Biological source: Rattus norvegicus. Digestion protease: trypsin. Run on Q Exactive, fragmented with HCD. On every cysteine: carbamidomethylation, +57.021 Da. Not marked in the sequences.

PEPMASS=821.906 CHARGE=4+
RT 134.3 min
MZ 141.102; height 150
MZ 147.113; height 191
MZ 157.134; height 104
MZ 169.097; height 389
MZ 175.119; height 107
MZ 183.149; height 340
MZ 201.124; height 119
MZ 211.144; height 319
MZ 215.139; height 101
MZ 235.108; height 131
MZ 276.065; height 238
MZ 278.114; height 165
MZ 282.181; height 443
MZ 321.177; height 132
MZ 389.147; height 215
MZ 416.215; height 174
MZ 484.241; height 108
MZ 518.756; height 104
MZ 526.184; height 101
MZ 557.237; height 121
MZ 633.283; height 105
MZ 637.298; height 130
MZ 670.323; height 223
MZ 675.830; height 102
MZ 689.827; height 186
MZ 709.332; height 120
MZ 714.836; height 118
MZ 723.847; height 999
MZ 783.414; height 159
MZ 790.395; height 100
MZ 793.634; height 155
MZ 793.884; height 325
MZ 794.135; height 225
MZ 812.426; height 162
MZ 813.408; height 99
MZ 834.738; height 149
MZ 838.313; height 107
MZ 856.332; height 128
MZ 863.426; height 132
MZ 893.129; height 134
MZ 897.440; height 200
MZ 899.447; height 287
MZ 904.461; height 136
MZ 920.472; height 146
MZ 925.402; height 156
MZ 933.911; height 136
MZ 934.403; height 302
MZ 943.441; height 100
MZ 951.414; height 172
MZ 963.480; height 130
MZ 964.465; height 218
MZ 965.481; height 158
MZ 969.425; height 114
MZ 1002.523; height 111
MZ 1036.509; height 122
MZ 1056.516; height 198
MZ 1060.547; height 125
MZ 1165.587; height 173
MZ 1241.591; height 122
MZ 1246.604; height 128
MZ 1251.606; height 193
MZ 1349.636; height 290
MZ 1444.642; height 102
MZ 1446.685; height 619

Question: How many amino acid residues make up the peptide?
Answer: 29 amino acid residues.

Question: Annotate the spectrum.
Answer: {"PA-CO internal": 141.102, "y1": 147.113, "PA internal": 169.097, "a2": 183.149, "IS internal": 201.124, "b2": 211.144, "TL internal": 215.139, "SF internal": 235.108, "CD internal": 276.065, "b3": 282.181, "y3": 321.177, "ICD internal": 389.147, "SNTL internal": 416.215, "y4": 484.241, "y9^2+": 518.756, "PAICD internal": 557.237, "b6": 670.323, "b12^2+": 689.827, "PTEMHI internal": 709.332, "y13-H2O^2+": 714.836, "y13^2+": 723.847, "b7": 783.414, "y28^4+": 793.634, "y28^4+ isotope": 793.884, "y28^4+ 2nd isotope": 794.135, "y22^3+": 834.738, "b15^2+": 863.426, "y16^2+": 897.440, "y8": 899.447, "y9": 1036.509, "b11": 1241.591, "y22^2+": 1251.606, "y12": 1349.636, "y13": 1446.685}

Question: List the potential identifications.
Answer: IPAICDIPTEMHISFLPPSEHSNTLYSSK
Confidence: 99%